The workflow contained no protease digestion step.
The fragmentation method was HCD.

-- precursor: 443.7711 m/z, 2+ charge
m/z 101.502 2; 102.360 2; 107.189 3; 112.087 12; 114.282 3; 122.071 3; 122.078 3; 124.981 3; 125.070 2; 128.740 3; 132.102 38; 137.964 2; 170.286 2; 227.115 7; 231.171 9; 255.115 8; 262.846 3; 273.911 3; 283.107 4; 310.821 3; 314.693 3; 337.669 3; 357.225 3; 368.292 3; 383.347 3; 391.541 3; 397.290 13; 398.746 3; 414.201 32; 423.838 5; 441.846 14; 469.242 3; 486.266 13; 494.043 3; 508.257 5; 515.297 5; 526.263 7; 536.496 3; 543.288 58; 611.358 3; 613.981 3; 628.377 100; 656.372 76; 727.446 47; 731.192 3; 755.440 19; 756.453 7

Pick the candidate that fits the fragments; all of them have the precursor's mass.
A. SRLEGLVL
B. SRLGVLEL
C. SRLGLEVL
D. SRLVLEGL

A, sequence SRLEGLVL. How many b and y ions match? 7 for A, 3 for B, 5 for C and 3 for D.

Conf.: firm, 99%
Peak assignments:
112.087: R-NH3 immonium
132.102: y(1)
227.115: b(2)-NH3
231.171: y(2)
357.225: b(3)
469.242: b(4)-NH3
486.266: b(4)
515.297: a(5)
526.263: b(5)-NH3
543.288: b(5)
628.377: a(6)
656.372: b(6)
727.446: a(7)
755.440: b(7)